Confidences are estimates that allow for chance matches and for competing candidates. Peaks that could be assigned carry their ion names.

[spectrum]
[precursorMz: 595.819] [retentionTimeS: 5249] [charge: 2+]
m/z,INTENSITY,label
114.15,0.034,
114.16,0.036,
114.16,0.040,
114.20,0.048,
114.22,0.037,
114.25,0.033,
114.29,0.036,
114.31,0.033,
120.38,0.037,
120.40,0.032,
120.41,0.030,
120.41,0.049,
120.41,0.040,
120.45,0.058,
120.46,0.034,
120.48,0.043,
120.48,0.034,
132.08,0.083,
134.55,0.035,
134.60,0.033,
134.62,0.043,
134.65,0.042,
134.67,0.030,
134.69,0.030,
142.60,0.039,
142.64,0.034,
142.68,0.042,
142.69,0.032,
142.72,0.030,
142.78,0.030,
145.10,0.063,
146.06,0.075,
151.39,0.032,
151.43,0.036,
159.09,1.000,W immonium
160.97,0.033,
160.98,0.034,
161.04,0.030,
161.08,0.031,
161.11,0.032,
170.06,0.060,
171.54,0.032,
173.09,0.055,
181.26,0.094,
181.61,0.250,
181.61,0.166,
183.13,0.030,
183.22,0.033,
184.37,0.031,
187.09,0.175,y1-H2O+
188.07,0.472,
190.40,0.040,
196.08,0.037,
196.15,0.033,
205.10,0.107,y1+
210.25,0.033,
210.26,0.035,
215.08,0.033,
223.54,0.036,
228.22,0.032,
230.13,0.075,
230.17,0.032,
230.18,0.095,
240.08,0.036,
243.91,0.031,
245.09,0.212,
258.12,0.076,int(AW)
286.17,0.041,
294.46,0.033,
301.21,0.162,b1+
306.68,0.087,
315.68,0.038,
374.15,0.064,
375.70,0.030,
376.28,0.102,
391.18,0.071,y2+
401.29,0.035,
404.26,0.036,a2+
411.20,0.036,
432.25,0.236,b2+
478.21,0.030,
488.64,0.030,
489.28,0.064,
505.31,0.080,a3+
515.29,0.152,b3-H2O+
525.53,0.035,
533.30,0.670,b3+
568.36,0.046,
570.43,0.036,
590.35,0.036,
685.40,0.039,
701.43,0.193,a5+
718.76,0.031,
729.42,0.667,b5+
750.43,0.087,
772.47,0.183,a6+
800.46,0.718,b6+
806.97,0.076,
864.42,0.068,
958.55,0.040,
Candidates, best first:
1. [+229.1629]-AMTPVAWW (fairly high)
Modifications: a TMT 6/10/11-plex tag on the N-terminus; Calculated monoisotopic mass: 1189.6157 Da; Intensity explained: 50%; Bonds covered: 6 of 7; Source protein: Acid stress chaperone HdeB (hdeB, P0AET2); Taxon: Escherichia coli; Specificity: one end was not made by the enzyme; Residues whose order the peaks leave open: P4-V5

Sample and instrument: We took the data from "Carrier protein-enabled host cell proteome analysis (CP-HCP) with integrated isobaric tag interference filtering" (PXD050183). The sample was taken from Escherichia coli. DH5-alpha E. coli grown in LB, lysed, trypsin-digested, TMT-labelled and multiplexed with varying carrier proteome and BSA; analysed on Orbitrap Fusion by data-dependent MS2 or SPS-MS3 with real-time search. Experimental condition: strain: DH5-alpha; material: cell lysate digest; medium: LB broth. Peptides were generated by digestion with trypsin. Spectra were recorded on Orbitrap Fusion using HCD fragmentation.